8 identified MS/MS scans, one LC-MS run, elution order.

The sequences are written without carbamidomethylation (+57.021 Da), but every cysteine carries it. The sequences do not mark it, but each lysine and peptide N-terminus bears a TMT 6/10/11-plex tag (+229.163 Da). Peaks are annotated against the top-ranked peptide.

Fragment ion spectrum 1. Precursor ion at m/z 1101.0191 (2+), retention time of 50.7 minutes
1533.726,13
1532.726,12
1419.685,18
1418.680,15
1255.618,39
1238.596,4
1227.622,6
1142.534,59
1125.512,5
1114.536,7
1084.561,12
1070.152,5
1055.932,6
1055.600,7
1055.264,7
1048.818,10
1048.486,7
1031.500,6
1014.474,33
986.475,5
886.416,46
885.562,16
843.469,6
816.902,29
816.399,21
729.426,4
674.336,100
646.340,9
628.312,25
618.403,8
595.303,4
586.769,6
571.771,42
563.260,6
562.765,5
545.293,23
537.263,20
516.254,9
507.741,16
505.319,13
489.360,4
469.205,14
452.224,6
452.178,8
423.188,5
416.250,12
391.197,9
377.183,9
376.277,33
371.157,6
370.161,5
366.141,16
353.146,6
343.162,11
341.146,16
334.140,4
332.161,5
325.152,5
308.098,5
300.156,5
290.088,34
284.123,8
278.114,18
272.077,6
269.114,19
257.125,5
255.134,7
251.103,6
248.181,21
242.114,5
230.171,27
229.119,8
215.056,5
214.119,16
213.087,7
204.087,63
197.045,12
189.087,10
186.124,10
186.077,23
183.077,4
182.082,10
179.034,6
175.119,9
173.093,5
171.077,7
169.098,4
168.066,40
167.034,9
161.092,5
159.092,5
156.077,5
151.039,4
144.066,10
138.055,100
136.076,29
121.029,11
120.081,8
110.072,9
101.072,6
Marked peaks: 101.072 [imm(Q)], 136.076 [imm(Y)], 159.092 [imm(W)], 182.082 [y1], 230.171 [whole tag], 251.103 [y2-H2O], 269.114 [y2], 300.156 [int. VEA], 325.152 [int. NVE-H2O], 341.146 [int. PDQ], 343.162 [int. NVE], 370.161 [y3], 377.183 [int. YNV], 391.197 [int. LYN], 416.250 [b1], 423.188 [y4-H2O], 469.205 [int. PDQQ], 545.293 [b2], 646.340 [a3], 674.336 [b3], 886.416 [b5], 986.475 [a6], 1014.474 [b6], 1114.536 [a7], 1125.512 [b7-NH3], 1142.534 [b7], 1227.622 [a8], 1238.596 [b8-NH3], 1255.618 [b8], 1418.680 [b9], 1419.685 [b9 isotope], 1532.726 [b10], 1533.726 [b10 isotope]
Best candidate: WEEPDQQLYNVEATSY, 0.99

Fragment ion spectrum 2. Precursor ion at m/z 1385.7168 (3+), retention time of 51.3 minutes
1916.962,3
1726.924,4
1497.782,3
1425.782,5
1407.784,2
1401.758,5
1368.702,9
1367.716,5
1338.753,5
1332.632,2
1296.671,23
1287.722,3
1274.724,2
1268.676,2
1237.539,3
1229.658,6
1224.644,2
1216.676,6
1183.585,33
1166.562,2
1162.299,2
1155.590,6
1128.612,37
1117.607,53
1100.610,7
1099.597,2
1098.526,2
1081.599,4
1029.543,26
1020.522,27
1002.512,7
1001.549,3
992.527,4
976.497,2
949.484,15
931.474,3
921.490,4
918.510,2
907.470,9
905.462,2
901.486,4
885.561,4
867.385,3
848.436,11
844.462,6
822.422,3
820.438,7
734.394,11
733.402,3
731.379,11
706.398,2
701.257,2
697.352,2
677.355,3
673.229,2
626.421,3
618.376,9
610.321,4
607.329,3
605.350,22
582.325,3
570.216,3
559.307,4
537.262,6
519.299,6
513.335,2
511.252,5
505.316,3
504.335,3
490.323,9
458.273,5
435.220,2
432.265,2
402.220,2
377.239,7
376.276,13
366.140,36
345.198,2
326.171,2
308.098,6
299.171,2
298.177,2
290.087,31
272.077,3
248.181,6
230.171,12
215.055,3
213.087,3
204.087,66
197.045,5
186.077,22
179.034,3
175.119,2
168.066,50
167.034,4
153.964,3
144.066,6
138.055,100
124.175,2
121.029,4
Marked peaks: 230.171 [whole tag], 298.177 [int. PLS], 299.171 [int. LGQ], 326.171 [int. PDL], 376.276 [y1], 432.265 [b2], 504.335 [y2], 511.252 [int. PDLGQ], 519.299 [b3], 559.307 [y8 2+], 570.216 [int. PDDNQ], 610.321 [int. PDLGQV], 618.376 [y3], 701.257 [int. PDDNQM], 731.379 [b5], 733.402 [y4], 820.438 [y5], 844.462 [b6], 901.486 [b7], 907.470 [y6], 949.484 [y16-NH3 2+], 1001.549 [a8], 1029.543 [b8], 1099.597 [y8-H2O], 1100.610 [a9], 1117.607 [y8], 1128.612 [b9], 1216.676 [y9], 1338.753 [b11], 1401.758 [y11], 1425.782 [b12], 1726.924 [y14]
Best candidate: TTSPDLGQVPLSPDDNQMITSPDLGQVPLSSDNQK as its M+2 isotope, 0.95

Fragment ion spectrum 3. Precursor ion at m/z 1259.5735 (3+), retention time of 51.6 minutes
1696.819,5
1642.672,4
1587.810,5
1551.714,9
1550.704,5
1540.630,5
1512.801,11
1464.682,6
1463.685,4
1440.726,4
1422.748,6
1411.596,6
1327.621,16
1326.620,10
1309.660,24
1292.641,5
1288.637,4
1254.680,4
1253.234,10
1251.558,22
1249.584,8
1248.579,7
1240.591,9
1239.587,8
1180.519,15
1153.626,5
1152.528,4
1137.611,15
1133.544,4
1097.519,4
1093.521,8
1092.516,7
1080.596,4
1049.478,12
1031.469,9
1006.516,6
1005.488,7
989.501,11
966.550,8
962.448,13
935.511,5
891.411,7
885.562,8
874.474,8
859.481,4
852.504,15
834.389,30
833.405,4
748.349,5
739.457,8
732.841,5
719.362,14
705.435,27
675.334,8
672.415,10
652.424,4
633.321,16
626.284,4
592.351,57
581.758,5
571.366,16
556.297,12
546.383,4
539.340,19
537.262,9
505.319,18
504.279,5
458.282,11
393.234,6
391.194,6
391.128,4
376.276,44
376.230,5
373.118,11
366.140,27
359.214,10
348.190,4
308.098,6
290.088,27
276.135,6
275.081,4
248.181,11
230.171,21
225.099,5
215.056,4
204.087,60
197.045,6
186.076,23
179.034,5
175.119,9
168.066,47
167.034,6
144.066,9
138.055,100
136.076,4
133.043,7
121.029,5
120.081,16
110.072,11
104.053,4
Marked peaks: 104.053 [imm(M)], 120.081 [imm(F)], 133.043 [imm(C(cam))], 136.076 [imm(Y)], 230.171 [whole tag], 275.081 [int. GGC], 348.190 [int. FIS], 373.118 [int. CET-H2O], 376.276 [y1], 391.128 [int. CET], 393.234 [b1], 505.319 [y2], 556.297 [b2], 592.351 [y3], 705.435 [y4], 719.362 [b3], 834.389 [b4], 852.504 [y5], 891.411 [b5], 962.448 [b6], 966.550 [y6], 1031.469 [b7-H2O], 1049.478 [b7], 1080.596 [y7], 1137.611 [y8], 1152.528 [a8], 1180.519 [b8], 1251.558 [b9], 1253.234 [parent-NH3 3+], 1411.596 [b10], 1540.630 [b11]
Best candidate: YYYN[Deamidated]GASMACETFQYGGCLGNGNNFISEK as its M+2 isotope, 0.90

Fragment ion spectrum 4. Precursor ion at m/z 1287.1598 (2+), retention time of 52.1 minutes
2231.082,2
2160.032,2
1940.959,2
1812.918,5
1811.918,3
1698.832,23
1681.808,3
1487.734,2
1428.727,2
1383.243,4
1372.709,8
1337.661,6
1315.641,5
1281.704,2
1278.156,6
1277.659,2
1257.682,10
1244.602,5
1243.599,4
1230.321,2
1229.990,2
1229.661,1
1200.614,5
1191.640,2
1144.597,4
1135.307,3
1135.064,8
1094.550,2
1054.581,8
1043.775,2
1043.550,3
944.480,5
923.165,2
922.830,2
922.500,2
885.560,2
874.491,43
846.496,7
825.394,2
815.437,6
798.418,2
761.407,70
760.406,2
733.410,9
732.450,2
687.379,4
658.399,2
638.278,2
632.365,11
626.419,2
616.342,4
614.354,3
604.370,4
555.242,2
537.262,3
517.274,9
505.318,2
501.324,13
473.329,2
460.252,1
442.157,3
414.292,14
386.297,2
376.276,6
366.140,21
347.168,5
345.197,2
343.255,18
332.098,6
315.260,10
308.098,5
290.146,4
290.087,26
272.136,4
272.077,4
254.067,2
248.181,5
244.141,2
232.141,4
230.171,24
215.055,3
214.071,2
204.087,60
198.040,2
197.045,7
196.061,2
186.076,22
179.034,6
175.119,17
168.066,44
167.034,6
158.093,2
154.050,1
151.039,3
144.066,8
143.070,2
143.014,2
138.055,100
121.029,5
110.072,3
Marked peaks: 158.093 [y1-NH3], 175.119 [y1], 230.171 [whole tag], 272.136 [y2-H2O], 290.146 [y2], 315.260 [a1], 343.255 [b1], 347.168 [y3], 386.297 [a2], 414.292 [b2], 442.157 [int. PNDD], 460.252 [y4], 473.329 [a3], 501.324 [b3], 517.274 [y5], 555.242 [int. PNDDI], 604.370 [a4], 614.354 [b4-H2O], 616.342 [y6], 632.365 [b4], 687.379 [y7], 733.410 [a5], 761.407 [b5], 798.418 [y8-NH3], 815.437 [y8], 846.496 [a6], 874.491 [b6], 944.480 [y9], 1043.550 [y10], 1144.597 [y11], 1200.614 [b9], 1257.682 [y12], 1277.659 [parent-H2O 2+], 1278.156 [parent-NH3 2+], 1315.641 [b10], 1372.709 [y13], 1428.727 [b11], 1487.734 [y14], 1681.808 [y16-NH3], 1698.832 [y16], 1811.918 [y17], 1812.918 [y17 isotope], 1940.959 [y18]
Best candidate: IASMEIPNDDITVEQAVGLGN[Deamidated]R as its M+1 isotope, 0.90

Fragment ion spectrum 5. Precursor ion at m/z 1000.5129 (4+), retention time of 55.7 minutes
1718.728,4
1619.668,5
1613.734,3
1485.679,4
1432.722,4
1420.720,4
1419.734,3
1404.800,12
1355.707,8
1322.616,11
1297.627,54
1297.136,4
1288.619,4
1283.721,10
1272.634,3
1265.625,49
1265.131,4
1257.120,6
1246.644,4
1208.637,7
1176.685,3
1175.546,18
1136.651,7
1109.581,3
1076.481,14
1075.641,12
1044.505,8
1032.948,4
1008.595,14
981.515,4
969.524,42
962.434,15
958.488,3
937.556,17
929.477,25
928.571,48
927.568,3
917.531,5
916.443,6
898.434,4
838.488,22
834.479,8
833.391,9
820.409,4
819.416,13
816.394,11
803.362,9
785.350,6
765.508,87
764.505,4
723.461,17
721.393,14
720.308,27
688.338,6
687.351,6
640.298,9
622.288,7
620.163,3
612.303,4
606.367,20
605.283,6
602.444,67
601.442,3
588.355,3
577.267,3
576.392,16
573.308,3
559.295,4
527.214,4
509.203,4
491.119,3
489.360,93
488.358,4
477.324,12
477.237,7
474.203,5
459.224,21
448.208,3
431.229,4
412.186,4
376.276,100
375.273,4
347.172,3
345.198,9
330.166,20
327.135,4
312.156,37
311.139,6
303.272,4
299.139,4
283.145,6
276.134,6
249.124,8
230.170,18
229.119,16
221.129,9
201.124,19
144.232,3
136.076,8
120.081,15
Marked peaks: 120.081 [imm(F)], 230.170 [whole tag], 347.172 [int. FQA], 376.276 [y1], 489.360 [y2], 576.392 [y3], 723.461 [y4], 838.488 [y5], 937.556 [y6], 1008.595 [y7], 1136.651 [y8], 1283.721 [y9]
Best candidate: SGLLLTLTQGEEAQEIDCNDEAVFQAVDFSLK, 0.90

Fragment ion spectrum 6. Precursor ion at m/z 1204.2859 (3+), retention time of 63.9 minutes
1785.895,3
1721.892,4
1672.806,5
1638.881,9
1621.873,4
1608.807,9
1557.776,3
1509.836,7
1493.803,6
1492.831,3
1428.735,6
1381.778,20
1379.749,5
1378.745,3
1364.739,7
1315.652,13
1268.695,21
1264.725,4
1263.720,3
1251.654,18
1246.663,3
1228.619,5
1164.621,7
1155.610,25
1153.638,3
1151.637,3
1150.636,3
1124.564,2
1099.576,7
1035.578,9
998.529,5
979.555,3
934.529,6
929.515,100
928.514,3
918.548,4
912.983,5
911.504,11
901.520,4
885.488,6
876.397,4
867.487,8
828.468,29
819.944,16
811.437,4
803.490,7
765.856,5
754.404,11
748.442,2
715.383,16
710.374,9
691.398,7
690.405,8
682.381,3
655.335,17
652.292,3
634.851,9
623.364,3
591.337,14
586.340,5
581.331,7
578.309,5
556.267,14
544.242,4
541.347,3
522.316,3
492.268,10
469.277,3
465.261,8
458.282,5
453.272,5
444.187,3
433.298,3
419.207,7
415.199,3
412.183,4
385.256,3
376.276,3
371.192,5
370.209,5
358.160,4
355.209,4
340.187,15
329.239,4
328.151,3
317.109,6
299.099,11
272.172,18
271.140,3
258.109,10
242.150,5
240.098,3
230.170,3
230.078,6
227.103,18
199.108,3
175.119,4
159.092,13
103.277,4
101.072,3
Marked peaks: 101.072 [imm(Q)], 159.092 [imm(W)], 175.119 [y1], 199.108 [int. TP], 227.103 [int. PE], 230.170 [whole tag], 240.098 [int. EQ-H2O], 242.150 [int. LQ], 258.109 [int. EQ], 272.172 [y2], 328.151 [int. TPE], 329.239 [b1], 340.187 [int. PEL], 355.209 [y3-CH4SO], 358.160 [int. LDE], 371.192 [int. QEL], 415.199 [int. WLD], 419.207 [y3], 444.187 [int. QEW], 453.272 [int. PELL], 458.282 [b2], 492.268 [y4-CH4SO], 544.242 [int. EWLD], 556.267 [y4], 581.331 [int. PELLQ], 586.340 [b3], 591.337 [y5-CH4SO], 655.335 [y5], 690.405 [y6-CH4SO], 710.374 [int. PELLQE], 715.383 [b4], 754.404 [y6], 803.490 [y7-CH4SO], 811.437 [b5-NH3], 828.468 [b5], 867.487 [y7], 901.520 [a6], 911.504 [b6-H2O], 929.515 [b6], 934.529 [y8-CH4SO], 998.529 [y8], 1035.578 [y9-CH4SO], 1099.576 [y9], 1155.610 [b8], 1164.621 [y10-CH4SO], 1228.619 [y10], 1251.654 [y11-CH4SO], 1268.695 [b9], 1315.652 [y11], 1364.739 [y12-CH4SO], 1381.778 [b10], 1428.735 [y12], 1509.836 [b11], 1557.776 [y13], 1608.807 [y14-CH4SO], 1638.881 [b12], 1672.806 [y14], 1721.892 [y15-CH4SO], 1785.895 [y15]
Best candidate: VEQELTPELLQEWLDELSETMLVVHM[Oxidation]PR as its M+1 isotope, 0.98

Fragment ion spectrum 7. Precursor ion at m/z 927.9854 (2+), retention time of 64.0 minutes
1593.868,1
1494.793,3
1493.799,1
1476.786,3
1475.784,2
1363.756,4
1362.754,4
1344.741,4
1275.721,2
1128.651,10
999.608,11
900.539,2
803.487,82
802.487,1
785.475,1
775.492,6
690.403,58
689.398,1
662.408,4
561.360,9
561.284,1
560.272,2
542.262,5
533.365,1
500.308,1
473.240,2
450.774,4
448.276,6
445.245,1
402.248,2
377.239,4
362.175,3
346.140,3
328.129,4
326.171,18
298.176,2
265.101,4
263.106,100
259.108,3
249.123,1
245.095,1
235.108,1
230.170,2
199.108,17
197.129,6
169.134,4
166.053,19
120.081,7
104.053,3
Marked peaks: 104.053 [imm(M)], 120.081 [imm(F)], 166.053 [y1], 169.134 [int. PV-CO], 197.129 [int. PV], 199.108 [y2-CH4SO], 230.170 [whole tag], 235.108 [int. FS], 245.095 [y2-H2O], 263.106 [y2], 298.176 [y3-CH4SO], 326.171 [int. PVE], 362.175 [y3], 377.239 [b1], 448.276 [b2], 473.240 [int. PVEF], 533.365 [a3], 560.272 [int. PVEFS], 561.360 [b3], 662.408 [a4], 690.403 [b4], 775.492 [a5], 785.475 [b5-H2O], 803.487 [b5], 900.539 [b6], 999.608 [b7], 1128.651 [b8], 1275.721 [b9], 1344.741 [b10-H2O], 1362.754 [b10], 1363.756 [b10 isotope], 1475.784 [b11-H2O], 1476.786 [b11-H2O isotope], 1493.799 [b11]
Best candidate: FALEIPVEFSMVPM[Oxidation], 0.98

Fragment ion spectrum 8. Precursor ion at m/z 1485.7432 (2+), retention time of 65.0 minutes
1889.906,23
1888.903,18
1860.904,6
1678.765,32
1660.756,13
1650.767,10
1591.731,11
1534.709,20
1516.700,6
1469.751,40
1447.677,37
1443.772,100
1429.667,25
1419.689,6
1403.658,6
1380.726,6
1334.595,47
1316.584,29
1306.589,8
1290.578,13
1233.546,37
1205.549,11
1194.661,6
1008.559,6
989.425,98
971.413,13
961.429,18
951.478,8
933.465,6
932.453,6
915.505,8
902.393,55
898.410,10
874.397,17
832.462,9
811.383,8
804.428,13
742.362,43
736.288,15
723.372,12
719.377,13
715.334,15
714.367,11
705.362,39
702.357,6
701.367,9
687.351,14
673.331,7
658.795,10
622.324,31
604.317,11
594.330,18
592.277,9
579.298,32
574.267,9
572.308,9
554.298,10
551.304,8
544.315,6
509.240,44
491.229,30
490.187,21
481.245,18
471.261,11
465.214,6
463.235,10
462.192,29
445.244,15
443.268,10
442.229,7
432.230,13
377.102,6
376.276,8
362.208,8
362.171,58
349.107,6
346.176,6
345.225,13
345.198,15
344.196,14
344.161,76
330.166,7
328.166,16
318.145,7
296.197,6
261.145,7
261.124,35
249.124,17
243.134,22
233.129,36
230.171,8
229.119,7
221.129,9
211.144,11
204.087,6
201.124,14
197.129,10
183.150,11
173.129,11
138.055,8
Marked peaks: 230.171 [whole tag], 243.134 [y2-H2O], 261.145 [y2], 328.166 [int. PFT-H2O], 330.166 [int. TVE], 344.161 [int. PYT-H2O], 344.196 [int. FTI-H2O], 345.198 [b1], 346.176 [int. PFT], 362.171 [int. PYT], 362.208 [int. FTI], 432.230 [b2], 471.261 [int. PLPY], 509.240 [int. PYTF], 551.304 [a3], 572.308 [int. PLPYT], 579.298 [b3], 622.324 [int. PYTFI], 714.367 [a4], 719.377 [int. PLPYTF], 723.372 [int. PYTFIT], 742.362 [b4], 874.397 [a5], 902.393 [b5], 961.429 [a6], 971.413 [b6-H2O], 989.425 [b6], 1205.549 [a8], 1233.546 [b8], 1316.584 [b9-H2O], 1334.595 [b9], 1419.689 [a10], 1429.667 [b10-H2O], 1447.677 [b10], 1516.700 [b11-H2O], 1534.709 [b11], 1591.731 [b12], 1650.767 [a13], 1660.756 [b13-H2O], 1678.765 [b13], 1860.904 [a15], 1888.903 [b15], 1889.906 [b15 isotope]
Best candidate: DSFYCSPFTISGSPLPYTFITVEI, 0.99

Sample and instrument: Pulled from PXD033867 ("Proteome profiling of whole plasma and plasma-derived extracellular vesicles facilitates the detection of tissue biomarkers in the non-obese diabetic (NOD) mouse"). Organism: Mus musculus. Plasma from pre-diabetic NOD mice (a type 1 diabetes model) was profiled as whole depleted plasma and as plasma-derived extracellular vesicle fractions. The aim was to test whether parallel analysis increases proteome depth and helps find tissue-enriched proteins. Plasma depleted of albumin, transferrin and IgG, TMT 10-plex labelled, peptides fractionated by HiRIEF (IPG 3-10), then LC-MS/MS on Q Exactive HF. Conditions of this sample: strain: NOD; fraction: HiRIEF fraction 01. The peptides come from proteins digested with trypsin. The spectra come from Q Exactive HF, and fragmentation was by HCD.